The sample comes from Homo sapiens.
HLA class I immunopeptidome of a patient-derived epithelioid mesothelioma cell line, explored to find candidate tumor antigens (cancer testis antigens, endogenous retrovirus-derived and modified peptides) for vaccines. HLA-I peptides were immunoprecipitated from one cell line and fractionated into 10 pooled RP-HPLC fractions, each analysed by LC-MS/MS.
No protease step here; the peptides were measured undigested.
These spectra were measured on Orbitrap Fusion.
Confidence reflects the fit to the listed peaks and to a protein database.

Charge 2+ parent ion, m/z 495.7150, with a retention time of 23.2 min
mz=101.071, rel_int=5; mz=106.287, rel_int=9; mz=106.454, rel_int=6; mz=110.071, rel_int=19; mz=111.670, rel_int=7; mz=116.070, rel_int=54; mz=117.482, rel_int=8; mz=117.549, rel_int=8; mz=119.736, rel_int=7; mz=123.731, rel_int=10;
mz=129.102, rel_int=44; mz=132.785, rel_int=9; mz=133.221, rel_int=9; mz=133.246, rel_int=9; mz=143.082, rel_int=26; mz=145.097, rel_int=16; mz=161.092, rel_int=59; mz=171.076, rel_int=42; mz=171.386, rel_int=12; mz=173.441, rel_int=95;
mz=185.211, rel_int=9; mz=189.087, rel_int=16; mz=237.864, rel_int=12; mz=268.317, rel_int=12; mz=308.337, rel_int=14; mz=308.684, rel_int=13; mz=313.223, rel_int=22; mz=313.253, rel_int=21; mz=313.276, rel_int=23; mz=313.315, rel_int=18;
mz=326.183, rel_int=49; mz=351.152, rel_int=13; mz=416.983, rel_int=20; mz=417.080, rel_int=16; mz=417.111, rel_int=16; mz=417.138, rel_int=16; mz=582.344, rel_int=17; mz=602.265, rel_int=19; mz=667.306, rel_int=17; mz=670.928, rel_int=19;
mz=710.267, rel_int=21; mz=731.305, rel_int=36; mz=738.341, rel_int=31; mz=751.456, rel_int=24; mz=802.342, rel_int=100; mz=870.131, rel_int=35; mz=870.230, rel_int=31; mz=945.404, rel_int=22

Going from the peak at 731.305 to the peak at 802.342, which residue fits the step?
The residue mass of alanine (A) is 71.037, which matches the gap of 71.037.

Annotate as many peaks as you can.
- 326.183: y3
- 602.265: y5
- 731.305: y6
- 802.342: y7
- 189.087: b2
- 667.306: y6-CH4SO
- 738.341: y7-CH4SO
- 171.076: b2-H2O
- 161.092: a2
- 110.071: Imm-H

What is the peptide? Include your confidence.
1) STAEM[Oxidation]EHGL	99%

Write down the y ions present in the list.
y3, y5, y6 and y7.

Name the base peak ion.
At m/z 802.342: y7, corresponding to the last 7 residues (AEMEHGL), charge 1+.